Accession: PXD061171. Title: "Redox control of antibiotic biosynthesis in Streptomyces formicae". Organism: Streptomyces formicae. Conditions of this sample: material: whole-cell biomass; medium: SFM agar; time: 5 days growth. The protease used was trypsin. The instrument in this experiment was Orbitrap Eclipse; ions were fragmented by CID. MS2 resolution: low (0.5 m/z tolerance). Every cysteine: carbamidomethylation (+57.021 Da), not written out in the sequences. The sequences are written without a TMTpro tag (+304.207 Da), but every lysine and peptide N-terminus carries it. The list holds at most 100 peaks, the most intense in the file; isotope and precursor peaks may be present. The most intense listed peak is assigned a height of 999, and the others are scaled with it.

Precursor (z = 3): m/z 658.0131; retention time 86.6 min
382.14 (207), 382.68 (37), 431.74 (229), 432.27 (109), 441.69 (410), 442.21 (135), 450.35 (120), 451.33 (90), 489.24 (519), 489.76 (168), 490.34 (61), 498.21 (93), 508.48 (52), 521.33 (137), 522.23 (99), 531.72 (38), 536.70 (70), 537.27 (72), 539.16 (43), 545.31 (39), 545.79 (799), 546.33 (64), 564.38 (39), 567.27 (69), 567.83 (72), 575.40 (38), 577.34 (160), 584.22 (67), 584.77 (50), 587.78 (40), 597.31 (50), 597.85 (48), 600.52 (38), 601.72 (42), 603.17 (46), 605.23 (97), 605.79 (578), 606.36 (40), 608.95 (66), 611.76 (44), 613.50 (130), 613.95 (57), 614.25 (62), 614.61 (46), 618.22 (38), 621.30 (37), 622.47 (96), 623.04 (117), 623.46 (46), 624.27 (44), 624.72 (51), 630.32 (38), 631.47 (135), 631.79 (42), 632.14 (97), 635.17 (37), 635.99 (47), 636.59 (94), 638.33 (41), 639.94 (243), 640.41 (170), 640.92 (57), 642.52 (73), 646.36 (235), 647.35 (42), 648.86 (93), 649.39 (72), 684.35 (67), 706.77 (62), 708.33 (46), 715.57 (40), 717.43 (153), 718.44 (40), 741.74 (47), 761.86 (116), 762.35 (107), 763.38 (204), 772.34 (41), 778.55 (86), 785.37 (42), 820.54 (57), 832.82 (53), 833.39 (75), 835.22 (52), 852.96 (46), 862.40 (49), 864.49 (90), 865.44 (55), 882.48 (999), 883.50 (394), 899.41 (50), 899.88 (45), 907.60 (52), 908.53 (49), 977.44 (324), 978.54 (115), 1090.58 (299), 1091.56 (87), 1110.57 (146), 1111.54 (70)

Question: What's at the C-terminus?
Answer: Arginine, R.

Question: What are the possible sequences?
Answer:
1. GSQWVDLPTYAFQR (99%)

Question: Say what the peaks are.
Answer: 450.35 -> y3, 521.33 -> y4, 684.35 -> y5, 785.37 -> y6, 882.48 -> y7, 441.69 -> y7++, 498.21 -> y8++, 1110.57 -> y9, 605.79 -> y10++, 577.34 -> b3, 763.38 -> b4, 862.40 -> b5, 977.44 -> b6, 1090.58 -> b7, 545.79 -> b7++, 761.86 -> b11++, 864.49 -> y7-H2O, 717.43 -> b10-H2O++, 489.24 -> b6++ or y8-H2O++, 883.50 -> y7 isotope, 978.54 -> b6 isotope, 1091.56 -> b7 isotope, 1111.54 -> y9 isotope

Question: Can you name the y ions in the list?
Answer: y3, y4, y5, y6, y7, y8, y9 and y10.

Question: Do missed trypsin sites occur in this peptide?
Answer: None were missed.